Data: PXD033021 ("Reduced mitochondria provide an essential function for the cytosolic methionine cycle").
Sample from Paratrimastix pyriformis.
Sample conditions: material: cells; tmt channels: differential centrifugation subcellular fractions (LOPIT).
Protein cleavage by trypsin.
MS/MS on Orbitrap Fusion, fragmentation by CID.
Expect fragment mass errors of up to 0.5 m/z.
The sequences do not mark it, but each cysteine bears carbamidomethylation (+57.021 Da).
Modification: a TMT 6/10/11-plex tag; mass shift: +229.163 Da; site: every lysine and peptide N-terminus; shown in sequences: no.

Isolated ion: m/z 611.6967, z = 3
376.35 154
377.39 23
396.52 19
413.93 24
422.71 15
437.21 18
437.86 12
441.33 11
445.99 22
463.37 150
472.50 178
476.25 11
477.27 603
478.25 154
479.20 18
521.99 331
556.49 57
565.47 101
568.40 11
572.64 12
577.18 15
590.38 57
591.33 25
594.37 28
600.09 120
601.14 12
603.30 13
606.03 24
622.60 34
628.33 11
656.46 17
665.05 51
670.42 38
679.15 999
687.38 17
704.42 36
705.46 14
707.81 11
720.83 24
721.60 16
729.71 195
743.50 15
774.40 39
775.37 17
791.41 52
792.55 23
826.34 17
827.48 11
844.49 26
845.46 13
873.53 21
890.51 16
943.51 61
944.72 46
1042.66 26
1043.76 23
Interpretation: GEVLDTVVSNITK [very high, 99%]
Mods: only the fixed ones | Elemental formula: C75[13C]8H143N17[15N]2O26 | Mass error: +1.2 ppm | Bonds covered: 7 of 12 | Protein's organism: Paratrimastix pyriformis | Stretches of unproven order: G1-T6
Annotated peaks:
376.35: y1
377.39: y1 isotope
445.99: y6^2+
463.37: b7-H2O^2+
472.50: b7^2+
477.27: y2
478.25: y2 isotope
521.99: b8^2+
556.49: b9-H2O^2+
565.47: b9^2+
590.38: y3
591.33: y3 isotope
594.37: y9-H2O^2+
679.15: b11^2+
704.42: y4
705.46: y4 isotope
729.71: b12^2+
791.41: y5
792.55: y5 isotope
844.49: b6
845.46: b6 isotope
873.53: y6-NH3
943.51: b7
1042.66: b8